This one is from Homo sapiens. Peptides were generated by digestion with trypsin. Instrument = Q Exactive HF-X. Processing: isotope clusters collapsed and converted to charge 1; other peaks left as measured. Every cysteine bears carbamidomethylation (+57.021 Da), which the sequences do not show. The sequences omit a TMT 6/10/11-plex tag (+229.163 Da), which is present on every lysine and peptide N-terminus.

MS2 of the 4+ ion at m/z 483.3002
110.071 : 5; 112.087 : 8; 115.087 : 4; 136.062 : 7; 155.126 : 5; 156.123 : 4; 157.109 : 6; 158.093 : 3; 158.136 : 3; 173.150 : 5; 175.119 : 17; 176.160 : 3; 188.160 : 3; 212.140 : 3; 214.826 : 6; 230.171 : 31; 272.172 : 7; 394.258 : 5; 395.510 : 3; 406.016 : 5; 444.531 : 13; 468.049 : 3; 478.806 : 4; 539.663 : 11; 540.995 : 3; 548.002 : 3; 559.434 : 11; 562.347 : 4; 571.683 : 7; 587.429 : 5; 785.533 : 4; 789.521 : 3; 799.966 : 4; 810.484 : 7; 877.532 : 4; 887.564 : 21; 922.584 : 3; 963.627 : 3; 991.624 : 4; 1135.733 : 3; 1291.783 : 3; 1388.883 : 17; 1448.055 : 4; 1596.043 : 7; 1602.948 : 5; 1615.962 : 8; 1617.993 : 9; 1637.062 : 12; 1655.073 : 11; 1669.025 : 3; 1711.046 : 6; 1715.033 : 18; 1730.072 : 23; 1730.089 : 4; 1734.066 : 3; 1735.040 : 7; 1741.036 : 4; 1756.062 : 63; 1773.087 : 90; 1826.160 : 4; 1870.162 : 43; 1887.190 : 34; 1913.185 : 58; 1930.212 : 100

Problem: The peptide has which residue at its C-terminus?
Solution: Residue: arginine (R).

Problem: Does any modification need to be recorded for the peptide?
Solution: No, none to report.

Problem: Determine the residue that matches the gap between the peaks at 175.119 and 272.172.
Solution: The difference is 97.053, which corresponds to proline (P), residue mass 97.053.

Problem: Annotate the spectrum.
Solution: 112.087: Imm-R-NH3; 157.109: y1-H2O; 158.093: y1-NH3; 175.119: y1; 230.171: whole tag; 272.172: y2; 394.258: b3++; 559.434: a1; 587.429: b1; 785.533: y4; 1756.062: b10

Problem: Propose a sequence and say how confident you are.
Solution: KAEATGEKRPR, probability 98%

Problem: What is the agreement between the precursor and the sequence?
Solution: The calculated m/z is 483.3005, so the error is -0.6 ppm.

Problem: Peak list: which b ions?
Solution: b1, b3 and b10.